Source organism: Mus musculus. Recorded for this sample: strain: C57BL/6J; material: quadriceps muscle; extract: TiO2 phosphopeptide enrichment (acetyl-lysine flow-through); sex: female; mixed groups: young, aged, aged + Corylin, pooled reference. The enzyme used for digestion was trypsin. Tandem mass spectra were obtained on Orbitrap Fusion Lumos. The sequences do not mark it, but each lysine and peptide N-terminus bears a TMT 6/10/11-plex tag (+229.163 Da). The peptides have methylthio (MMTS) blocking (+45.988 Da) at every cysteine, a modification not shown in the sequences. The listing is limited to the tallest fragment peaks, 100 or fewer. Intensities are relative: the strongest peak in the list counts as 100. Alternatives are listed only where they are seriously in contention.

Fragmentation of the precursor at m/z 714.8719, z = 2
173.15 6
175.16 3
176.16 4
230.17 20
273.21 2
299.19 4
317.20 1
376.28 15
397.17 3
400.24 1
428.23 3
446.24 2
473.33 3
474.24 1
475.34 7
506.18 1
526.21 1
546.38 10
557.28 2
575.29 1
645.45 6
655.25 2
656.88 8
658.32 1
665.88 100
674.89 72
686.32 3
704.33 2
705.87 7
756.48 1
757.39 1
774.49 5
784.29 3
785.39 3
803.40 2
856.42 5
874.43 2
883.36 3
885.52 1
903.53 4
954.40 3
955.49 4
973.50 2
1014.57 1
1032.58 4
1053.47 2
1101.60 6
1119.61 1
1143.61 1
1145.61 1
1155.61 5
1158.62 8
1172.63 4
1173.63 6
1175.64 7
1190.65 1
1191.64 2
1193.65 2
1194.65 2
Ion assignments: 230.17 is tag ion; 376.28 is y1; 397.17 is b1; 428.23 is b2-H3PO4; 475.34 is y2; 526.21 is b2; 546.38 is y3; 557.28 is b3-H3PO4; 645.45 is y4; 655.25 is b3; 665.88 is precursor-H3PO4^2; 686.32 is b4-H3PO4; 705.87 is precursor-H2O^2; 756.48 is y5-H2O; 774.49 is y5; 784.29 is b4; 785.39 is b5-H3PO4; 856.42 is b6-H3PO4; 883.36 is b5; 885.52 is y6-H2O; 903.53 is y6; 954.40 is b6; 955.49 is b7-H3PO4; 1014.57 is y7-H2O; 1032.58 is y7; 1053.47 is b7
First choice: S(ph)EEEVAVK
Reliability: 99%
Share of listed intensity explained: 57%
Residues the ladder does not order: none